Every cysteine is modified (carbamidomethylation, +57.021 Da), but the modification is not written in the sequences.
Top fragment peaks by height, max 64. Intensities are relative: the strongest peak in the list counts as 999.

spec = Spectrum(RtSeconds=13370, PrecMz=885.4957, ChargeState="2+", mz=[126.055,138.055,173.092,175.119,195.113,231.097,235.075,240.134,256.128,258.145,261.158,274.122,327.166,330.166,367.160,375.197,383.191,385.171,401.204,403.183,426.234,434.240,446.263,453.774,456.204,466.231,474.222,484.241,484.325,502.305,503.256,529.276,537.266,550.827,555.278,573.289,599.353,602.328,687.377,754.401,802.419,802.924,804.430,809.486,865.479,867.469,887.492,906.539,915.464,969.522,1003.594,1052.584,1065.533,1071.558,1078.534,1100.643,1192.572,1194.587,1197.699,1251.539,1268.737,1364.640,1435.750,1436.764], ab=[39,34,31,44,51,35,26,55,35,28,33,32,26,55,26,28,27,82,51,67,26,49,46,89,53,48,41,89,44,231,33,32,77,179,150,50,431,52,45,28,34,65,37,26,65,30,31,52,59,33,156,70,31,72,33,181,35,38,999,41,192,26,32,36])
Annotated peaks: 175.12 y1 +R | 484.33 y4 +VPI | 809.49 y7 +PVE | 906.54 y8 +P | 453.77 y8++ | 1003.59 y9 +P | 502.31 y9++ | 1100.64 y10 +P | 550.83 y10++ | 1197.70 y11 +P | 599.35 y11++ | 1268.74 y12 +A | 173.09 b2 +TA | 403.18 b4 +TE | 573.29 b6 +VA | 256.13 b3-H2O | 385.17 b4-H2O | 484.24 b5-H2O | 555.28 b6-H2O | 195.11 PP internal | 231.10 TE internal | 330.17 TEV internal | 401.20 ATEV internal
Sequence: TATEVAPPPPPVEVPIR
Match confidence: 0.99
Competing matches: n/a
Modified residues: none
Monoisotopic mass: 1768.9723 Da
Intensity explained: 67%
Backbone bonds with an ion: 10 of 16
From protein: Chromodomain-helicase-DNA-binding protein 4 (CHD4, Q14839)
Organism: Homo sapiens
Neutral mass: 1768.977 Da
Residues whose order the peaks leave open: T1-A2, T3-E4, P11-E13, V14-I16

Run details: The material is from Homo sapiens. Recorded for this sample: material: peripheral blood mononuclear cell nuclear extract; treatment: none (nuclear proteome); extract: nuclear extract, FASP digest; method: label-free, SAX fractionation; fraction: SAX pH 11. The fragmentation method was HCD.